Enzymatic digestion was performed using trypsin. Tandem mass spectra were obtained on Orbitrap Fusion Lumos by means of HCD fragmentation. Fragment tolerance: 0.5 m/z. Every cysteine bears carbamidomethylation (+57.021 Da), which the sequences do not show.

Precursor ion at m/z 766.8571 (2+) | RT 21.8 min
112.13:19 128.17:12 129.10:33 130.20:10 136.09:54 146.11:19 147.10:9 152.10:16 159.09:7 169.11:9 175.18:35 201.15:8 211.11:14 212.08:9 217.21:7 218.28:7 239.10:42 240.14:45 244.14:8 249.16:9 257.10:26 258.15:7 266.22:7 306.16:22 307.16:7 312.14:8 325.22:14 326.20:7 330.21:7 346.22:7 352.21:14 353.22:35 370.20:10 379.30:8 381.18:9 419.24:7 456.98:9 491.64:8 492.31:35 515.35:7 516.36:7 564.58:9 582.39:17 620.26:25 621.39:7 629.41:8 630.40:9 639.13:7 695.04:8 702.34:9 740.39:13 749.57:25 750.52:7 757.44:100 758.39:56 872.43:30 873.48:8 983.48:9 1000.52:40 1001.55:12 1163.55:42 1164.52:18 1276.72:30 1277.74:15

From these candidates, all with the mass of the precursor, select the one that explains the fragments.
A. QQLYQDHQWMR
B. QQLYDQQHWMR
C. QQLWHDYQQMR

Selected: A, QQLYQDHQWMR.

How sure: secure, 99%
Fragment ions: 757.44 y5, 136.09 immonium Y, 240.14 b2-NH3, 1163.55 y8, 239.10 b2-H2O, 1000.52 y7, 492.31 y3, 353.22 b3-NH3, 175.18 y1, 872.43 y6, 1276.72 y9, 257.10 b2, 620.26 y4, 306.16 y2, 1164.52 y8 iso1, 582.39 y8++, 1277.74 y9 iso1, 352.21 b3-H2O, 740.39 y5-NH3, 1001.55 y7 iso1, 370.20 b3, 983.48 y7-NH3, 873.48 y6 iso1, 379.30 y5++, 621.39 y4 iso1, 639.13 y9++, 515.35 b4-H2O, 159.09 immonium W